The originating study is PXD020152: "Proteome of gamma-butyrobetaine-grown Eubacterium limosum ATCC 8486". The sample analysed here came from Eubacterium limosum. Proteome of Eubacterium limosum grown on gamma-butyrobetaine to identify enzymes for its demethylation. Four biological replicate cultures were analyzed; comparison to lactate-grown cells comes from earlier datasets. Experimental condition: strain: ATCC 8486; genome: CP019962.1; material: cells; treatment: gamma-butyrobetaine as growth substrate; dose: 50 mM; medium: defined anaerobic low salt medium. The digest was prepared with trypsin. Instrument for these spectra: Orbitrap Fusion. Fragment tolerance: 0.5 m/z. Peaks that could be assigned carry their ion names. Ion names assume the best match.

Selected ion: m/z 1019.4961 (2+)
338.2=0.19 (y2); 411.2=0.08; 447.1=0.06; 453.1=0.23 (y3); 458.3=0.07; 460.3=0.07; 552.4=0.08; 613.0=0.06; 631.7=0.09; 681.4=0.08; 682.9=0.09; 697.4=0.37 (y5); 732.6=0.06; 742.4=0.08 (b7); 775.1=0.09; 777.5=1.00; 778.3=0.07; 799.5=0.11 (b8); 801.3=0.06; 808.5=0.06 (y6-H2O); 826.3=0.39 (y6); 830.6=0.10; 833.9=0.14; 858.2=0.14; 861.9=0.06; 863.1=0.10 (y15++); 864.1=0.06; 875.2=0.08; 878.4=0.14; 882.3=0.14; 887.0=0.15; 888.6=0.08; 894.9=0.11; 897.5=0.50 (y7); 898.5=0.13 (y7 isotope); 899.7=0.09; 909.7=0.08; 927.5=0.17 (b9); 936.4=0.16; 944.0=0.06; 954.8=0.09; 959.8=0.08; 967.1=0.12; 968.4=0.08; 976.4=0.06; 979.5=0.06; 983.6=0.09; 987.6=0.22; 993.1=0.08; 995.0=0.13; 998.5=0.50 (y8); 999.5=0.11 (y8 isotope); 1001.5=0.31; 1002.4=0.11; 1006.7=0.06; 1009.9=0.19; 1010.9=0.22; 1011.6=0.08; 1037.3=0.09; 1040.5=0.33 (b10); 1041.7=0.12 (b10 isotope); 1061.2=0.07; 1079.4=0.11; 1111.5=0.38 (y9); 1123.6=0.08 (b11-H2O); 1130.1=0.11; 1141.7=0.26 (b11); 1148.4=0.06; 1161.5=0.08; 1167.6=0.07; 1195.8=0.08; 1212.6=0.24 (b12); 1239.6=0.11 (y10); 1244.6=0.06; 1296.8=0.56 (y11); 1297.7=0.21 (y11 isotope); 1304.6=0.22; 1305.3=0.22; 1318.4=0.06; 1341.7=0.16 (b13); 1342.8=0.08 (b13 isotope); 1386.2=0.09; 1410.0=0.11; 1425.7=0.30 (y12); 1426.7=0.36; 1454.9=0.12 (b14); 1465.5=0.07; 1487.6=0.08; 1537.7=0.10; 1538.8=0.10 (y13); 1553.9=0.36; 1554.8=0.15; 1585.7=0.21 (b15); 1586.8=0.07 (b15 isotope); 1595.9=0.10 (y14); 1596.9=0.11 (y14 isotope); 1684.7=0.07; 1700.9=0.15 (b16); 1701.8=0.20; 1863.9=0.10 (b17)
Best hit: IAEEGLEGQLTAELMDYR - 0.99
Mods: none; Molecular formula: C87H140N22O32S; Monoisotopic mass: 2036.9725 Da; Backbone bonds with an ion: 15 of 17; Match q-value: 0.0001; Neutral mass: 2036.978 Da; Stretches of unproven order: I1-E3